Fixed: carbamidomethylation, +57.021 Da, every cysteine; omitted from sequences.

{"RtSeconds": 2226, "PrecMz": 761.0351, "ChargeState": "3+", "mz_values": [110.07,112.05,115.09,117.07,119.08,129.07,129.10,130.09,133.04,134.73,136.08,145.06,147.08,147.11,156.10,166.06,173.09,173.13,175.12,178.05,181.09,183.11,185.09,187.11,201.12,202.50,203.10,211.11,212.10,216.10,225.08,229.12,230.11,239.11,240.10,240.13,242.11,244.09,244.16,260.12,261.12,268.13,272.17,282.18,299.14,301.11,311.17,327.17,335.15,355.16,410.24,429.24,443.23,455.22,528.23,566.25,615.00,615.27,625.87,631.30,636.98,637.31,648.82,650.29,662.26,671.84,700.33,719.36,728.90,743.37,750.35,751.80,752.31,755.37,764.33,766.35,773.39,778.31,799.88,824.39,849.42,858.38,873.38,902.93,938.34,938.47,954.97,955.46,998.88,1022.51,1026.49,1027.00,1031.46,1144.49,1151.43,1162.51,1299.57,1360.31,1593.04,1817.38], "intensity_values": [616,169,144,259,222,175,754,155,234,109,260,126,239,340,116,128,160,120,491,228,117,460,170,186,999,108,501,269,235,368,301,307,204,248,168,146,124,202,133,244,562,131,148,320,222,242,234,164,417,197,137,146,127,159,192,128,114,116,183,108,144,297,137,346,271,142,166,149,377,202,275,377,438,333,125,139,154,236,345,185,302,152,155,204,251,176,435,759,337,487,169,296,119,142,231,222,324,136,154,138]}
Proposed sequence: EVGSPNVVTVHADVSKPDDCR [almost certain, 99%]
Mods: only the fixed ones | Formula: C94H153N29O35S | Bonds covered: 10 of 20 | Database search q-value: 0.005 | Residues the ladder does not order: E1-V2, G3-S4, P5-N6, T9-V10, A12-K16, P17-D19
Fragment assignments:
H immonium 110.07
C(cam) immonium 133.04
y(1) 175.12
a(2) 201.12
b(2)-H2O 211.11
b(2) 229.12
int(GSP) 242.11
b(3)-H2O 268.13
int(SPN) 299.14
int(PNV) 311.17
y(2) 335.15
b(4)-H2O 355.16
int(PNVV) 410.24
b(6)-H2O 566.25
y(11)^2 650.29
y(5) 662.26
y(13)^2 750.35
y(14)^2 799.88
y(15)^2 849.42
y(17)^2 954.97
y(17)^2+i 955.46
y(19)^2 1027.00
y(10)-H2O 1144.49
y(10) 1162.51
y(11) 1299.57

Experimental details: Conditions of this sample: organism: Brassica napus; material: rapeseed protein isolate; extract: alkaline extraction, acid precipitation, soluble at pH 7.2, ultrafiltration 3 kDa. Digest: trypsin. The peptide ions were fragmented by HCD; the mass spectrometer was Orbitrap Exploris 480.